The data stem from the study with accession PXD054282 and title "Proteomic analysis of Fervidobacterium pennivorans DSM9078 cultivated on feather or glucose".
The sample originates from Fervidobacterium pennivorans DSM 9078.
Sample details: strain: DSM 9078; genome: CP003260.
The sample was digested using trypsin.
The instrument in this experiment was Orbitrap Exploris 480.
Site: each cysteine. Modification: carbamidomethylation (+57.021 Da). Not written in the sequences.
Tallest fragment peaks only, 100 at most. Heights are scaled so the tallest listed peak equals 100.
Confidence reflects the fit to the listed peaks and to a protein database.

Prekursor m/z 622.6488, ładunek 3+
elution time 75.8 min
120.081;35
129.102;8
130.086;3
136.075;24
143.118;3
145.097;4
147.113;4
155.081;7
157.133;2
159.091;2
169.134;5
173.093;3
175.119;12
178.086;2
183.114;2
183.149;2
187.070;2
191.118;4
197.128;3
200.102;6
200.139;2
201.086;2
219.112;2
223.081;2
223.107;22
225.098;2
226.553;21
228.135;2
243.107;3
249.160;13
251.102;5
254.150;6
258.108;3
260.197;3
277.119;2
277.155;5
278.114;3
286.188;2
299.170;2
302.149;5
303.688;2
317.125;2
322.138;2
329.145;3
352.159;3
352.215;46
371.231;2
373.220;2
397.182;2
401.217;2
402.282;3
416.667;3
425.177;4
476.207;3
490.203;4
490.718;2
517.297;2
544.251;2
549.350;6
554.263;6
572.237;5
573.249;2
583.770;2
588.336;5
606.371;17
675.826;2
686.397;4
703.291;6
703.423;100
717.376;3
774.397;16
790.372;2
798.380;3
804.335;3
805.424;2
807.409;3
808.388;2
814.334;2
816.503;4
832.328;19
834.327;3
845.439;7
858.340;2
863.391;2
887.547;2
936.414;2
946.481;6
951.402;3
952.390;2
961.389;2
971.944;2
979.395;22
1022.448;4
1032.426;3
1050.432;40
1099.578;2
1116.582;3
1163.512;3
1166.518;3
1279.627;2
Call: TGEHFMEFAIPGFVKR [0.99]
PTMs: none | Formula: C87H128N22O22S | Theoretical neutral mass: 1864.9294 Da | Mass error: -2.6 ppm | Matched intensity: 57% | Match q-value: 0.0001 | Order not shown by the fragments: T1-H4, F5-M6, V14-K15
Fragment matches:
mz,ion
120.081,immonium F
155.081,int PG
175.119,y1
187.070,int GE
191.118,int FA-CO
219.112,int FA
277.119,int EF
286.188,y2-NH3
302.149,int PGF
303.688,y5 2+
352.215,y6 2+
397.182,a4
401.217,int PGFV
402.282,y3
416.667,b7 2+
425.177,b4
490.203,b8 2+
549.350,y4
606.371,y5
686.397,y6-NH3
703.291,b6
703.423,y6
804.335,a7
816.503,y7
832.328,b7
887.547,y8
951.402,a8
961.389,b8-H2O
979.395,b8
1032.426,b9-H2O
1050.432,b9
1163.512,b10